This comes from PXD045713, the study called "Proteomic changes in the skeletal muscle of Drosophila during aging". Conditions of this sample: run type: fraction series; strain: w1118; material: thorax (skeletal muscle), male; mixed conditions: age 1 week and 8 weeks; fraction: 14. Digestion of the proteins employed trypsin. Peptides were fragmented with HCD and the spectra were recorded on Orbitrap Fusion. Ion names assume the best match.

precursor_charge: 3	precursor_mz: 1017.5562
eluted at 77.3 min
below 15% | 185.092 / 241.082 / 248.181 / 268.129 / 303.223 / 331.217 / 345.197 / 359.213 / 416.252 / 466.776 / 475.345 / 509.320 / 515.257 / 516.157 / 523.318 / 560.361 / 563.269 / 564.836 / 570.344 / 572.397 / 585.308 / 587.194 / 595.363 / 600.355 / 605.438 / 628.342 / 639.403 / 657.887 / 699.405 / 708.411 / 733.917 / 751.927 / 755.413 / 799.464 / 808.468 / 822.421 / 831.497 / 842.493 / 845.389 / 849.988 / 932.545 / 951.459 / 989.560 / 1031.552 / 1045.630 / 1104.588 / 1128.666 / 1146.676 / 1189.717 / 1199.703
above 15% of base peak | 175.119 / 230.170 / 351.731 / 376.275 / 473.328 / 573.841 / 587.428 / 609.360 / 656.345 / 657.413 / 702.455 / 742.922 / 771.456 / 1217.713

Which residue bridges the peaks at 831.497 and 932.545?
The peaks are 101.048 apart, matching threonine (T) with residue mass 101.048.

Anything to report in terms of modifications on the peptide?
Yes, it has a TMT 6/10/11-plex tag on the N-terminus, a TMT 6/10/11-plex tag on K1 and a TMT 6/10/11-plex tag on K22.

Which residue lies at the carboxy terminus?
Lysine (K).

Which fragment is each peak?
185.092 [int(PS)], 230.170 [whole tag], 351.731 [b2²⁺], 376.275 [y1], 416.252 [b3²⁺], 466.776 [b4²⁺], 473.328 [y2], 523.318 [b5²⁺], 560.361 [y3], 564.836 [b6-H2O²⁺], 573.841 [b6²⁺], 587.428 [b1], 600.355 [b7-H2O²⁺], 609.360 [b7²⁺], 639.403 [y4-H2O], 657.413 [y4], 657.887 [b8²⁺], 699.405 [b9-H2O²⁺], 702.455 [b2], 708.411 [b9²⁺], 742.922 [b10-H2O²⁺], 751.927 [b10²⁺], 771.456 [y5], 799.464 [b11-H2O²⁺], 808.468 [b11²⁺], 831.497 [b3], 842.493 [y6], 849.988 [b12-H2O²⁺], 932.545 [b4], 989.560 [y7], 1031.552 [b15²⁺], 1045.630 [b5], 1104.588 [y8], 1128.666 [b6-H2O], 1146.676 [b6], 1189.717 [a7], 1199.703 [b7-H2O], 1217.713 [b7]

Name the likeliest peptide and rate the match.
[+229.1629]-K[+229.1629]DETITAPTSLTTEDFANPSPK[+229.1629]
Est. probability: 0.99

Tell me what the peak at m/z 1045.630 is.
m/z 1045.630 is due to b5, that is, the first 5 residues (KDETI), charge 1+.

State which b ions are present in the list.
b1, b2, b3, b4, b5, b6, b7, b8, b9, b10, b11 and b15.